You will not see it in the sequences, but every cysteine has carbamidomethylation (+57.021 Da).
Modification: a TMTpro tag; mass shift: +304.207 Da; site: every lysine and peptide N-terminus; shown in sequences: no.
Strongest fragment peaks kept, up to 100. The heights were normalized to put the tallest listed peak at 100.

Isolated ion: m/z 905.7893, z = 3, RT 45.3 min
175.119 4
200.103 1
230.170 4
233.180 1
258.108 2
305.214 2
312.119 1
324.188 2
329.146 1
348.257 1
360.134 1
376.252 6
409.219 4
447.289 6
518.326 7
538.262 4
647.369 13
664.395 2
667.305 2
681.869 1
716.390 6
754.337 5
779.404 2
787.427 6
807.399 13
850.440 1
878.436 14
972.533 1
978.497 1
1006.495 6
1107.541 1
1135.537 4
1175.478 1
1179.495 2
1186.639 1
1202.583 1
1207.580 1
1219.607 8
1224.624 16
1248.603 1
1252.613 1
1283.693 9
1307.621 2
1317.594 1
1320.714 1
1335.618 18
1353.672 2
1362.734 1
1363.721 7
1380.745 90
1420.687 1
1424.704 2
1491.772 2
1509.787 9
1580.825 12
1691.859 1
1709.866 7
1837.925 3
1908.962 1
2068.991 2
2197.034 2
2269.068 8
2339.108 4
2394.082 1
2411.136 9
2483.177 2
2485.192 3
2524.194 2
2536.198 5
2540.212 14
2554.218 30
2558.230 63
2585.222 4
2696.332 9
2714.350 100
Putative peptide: AAAECAQEAEPPKSEESFR
Estimated confidence: 0.99
Also possible: -
Modifications: only the fixed ones
Chemical formula: C103[13C]14H185N27[15N]4O40S
Theoretical neutral mass: 2714.3467 Da
Precursor mass error: -0.2 ppm
Intensity explained: 48%
Cleavages seen: 17 of 18
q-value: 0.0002
From protein: Protein unc-13 homolog A (Unc13a, Q62768)
Organism: Rattus norvegicus
Observed mass: 2714.346 Da
Residues whose order the peaks leave open: S17-F18
Assignments: 175.119 is y1+, 409.219 is y3+, 538.262 is y4+, 667.305 is y5+, 754.337 is y6+, 1186.639 is y7+, 1283.693 is y8+, 1380.745 is y9+, 1509.787 is y10+, 1580.825 is y11+, 1709.866 is y12+, 1837.925 is y13+, 1908.962 is y14+, 2068.991 is y15+, 2269.068 is y17+, 376.252 is b1+, 447.289 is b2+, 518.326 is b3+, 647.369 is b4+, 807.399 is b5+, 878.436 is b6+, 1006.495 is b7+, 1135.537 is b8+, 1335.618 is b10+, 1362.734 is y9-H2O+, 1363.721 is y9-NH3+, 681.869 is y9-H2O++, 1491.772 is y10-H2O+, 1691.859 is y12-H2O+, 2524.194 is b18-NH3+, 348.257 is a1+, 779.404 is a5+, 850.440 is a6+, 978.497 is a7+, 1107.541 is a8+, 1307.621 is a10+, 200.103 is int(AQ), 258.108 is int(QE), 329.146 is int(AQE), 360.134 is int(CAQ), 972.533 is int(PPKSEE), 305.214 is tag ion

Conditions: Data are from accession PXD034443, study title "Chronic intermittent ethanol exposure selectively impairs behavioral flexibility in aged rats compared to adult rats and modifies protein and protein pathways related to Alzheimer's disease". Biological source: Rattus norvegicus. Experimental condition: material: hippocampus; time: young adult (8 weeks old at start); tmt mix: ethanol gavage and water gavage rats; fraction: 10. enzyme=trypsin. Acquired on Q Exactive HF.